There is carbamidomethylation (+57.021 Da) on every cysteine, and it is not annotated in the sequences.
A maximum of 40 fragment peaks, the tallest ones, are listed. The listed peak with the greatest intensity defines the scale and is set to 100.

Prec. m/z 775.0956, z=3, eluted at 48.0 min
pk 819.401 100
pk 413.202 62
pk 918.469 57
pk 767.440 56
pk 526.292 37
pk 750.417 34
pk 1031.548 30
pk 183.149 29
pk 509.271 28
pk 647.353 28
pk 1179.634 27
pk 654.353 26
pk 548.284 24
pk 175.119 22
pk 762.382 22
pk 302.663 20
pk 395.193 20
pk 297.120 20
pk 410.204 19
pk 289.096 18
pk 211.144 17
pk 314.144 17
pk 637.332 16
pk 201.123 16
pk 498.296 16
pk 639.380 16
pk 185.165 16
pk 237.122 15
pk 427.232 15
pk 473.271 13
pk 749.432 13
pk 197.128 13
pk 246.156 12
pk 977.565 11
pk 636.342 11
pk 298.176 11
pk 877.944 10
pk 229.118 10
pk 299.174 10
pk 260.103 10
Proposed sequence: QGQLVQLPISDILVGDVCQIK
P(correct): 99%
Error: +1.4 ppm
Explained intensity: 81%
Bond coverage: 13 of 20
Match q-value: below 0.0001
Protein: Calcium-transporting ATPase (EmuJ_001191500, A0A068XUQ1)
Position in protein: 182-202
Precursor neutral mass: 2322.265 Da
Residues whose order the peaks leave open: Q1-Q3, P8-I9, S10-D11, C18-K21
Fragment matches:
pk 819.401 100 "y(7)"
pk 413.202 62 "int(PISD)"
pk 918.469 57 "y(8)"
pk 767.440 56 "b(7)"
pk 526.292 37 "b(5)"
pk 750.417 34 "b(7)-NH3"
pk 1031.548 30 "y(9)"
pk 183.149 29 "int(LP-CO)"
pk 509.271 28 "b(5)-NH3"
pk 647.353 28 "y(5)"
pk 1179.634 27 "b(11)"
pk 654.353 26 "b(6)"
pk 548.284 24 "y(4)"
pk 175.119 22 "none"
pk 762.382 22 "y(6)"
pk 302.663 20 "none"
pk 395.193 20 "none"
pk 297.120 20 "b(3)-NH3"
pk 410.204 19 "y(7)++"
pk 289.096 18 "int(CQ)"
pk 211.144 17 "int(LP)"
pk 314.144 17 "b(3)"
pk 637.332 16 "b(6)-NH3"
pk 201.123 16 "int(IS)"
pk 498.296 16 "none"
pk 639.380 16 "none"
pk 185.165 16 "none"
pk 237.122 15 "none"
pk 427.232 15 "b(4)"
pk 473.271 13 "none"
pk 749.432 13 "b(7)-H2O"
pk 197.128 13 "none"
pk 246.156 12 "none"
pk 977.565 11 "b(9)"
pk 636.342 11 "b(6)-H2O"
pk 298.176 11 "int(PIS)"
pk 877.944 10 "none"
pk 229.118 10 "int(DI)"
pk 299.174 10 "none"
pk 260.103 10 "int(VC)"

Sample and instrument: The biological material was derived from Echinococcus multilocularis. Sample details: material: metacestode vesicle tissue; method: nanoLC C18, Q Exactive, data-dependent label-free. The sample was digested using trypsin. The method of fragmentation was HCD.